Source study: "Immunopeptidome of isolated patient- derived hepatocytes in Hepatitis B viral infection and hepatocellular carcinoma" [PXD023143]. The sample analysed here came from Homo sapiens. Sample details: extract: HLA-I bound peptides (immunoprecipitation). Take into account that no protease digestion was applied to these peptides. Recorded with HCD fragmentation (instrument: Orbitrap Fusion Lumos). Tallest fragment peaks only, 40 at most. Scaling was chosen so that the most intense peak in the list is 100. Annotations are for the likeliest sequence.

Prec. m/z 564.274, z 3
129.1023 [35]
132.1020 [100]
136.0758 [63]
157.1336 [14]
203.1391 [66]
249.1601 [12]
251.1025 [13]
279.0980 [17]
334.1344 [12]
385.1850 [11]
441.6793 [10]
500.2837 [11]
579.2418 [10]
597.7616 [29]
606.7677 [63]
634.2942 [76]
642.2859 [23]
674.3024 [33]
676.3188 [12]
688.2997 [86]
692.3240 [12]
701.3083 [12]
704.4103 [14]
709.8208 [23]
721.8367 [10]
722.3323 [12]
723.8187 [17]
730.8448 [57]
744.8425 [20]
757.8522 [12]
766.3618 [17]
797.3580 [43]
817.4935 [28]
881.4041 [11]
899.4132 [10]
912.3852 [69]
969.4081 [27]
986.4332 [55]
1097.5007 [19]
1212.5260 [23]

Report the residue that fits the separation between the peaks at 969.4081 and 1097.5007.
The gap equals 128.0926 and corresponds to lysine (K), which has a residue mass of 128.0950.

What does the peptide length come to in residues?
The peptide has 14 residues.

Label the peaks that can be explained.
[(132.1020, "y1 +L"), (203.1391, "y2 +A"), (634.2942, "b5"), (797.3580, "b6 +Y"), (912.3852, "b7 +D"), (969.4081, "b8 +G"), (1097.5007, "b9 +K"), (1212.5260, "b10 +D"), (606.7677, "b10(2+)"), (688.2997, "b11(2+) +Y"), (744.8425, "b12(2+) +I"), (597.7616, "b10-H2O(2+)"), (251.1025, "YD-CO internal"), (279.0980, "YD internal"), (136.0758, "imm(Y)")]

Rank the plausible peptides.
YRQDAYDGKDYIAL
Estimated probability: 99%
Next best: n/a

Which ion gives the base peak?
The peak at m/z 132.1020 is assigned to y1, which represents the last residue (L), charge 1+.

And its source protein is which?
HLA class I histocompatibility antigen, A alpha chain (HLA-A, P04439), residues 137 to 150.

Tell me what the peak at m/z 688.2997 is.
The identity of the m/z 688.2997 peak is b11(2+): the first 11 residues (YRQDAYDGKDY), charge 2+.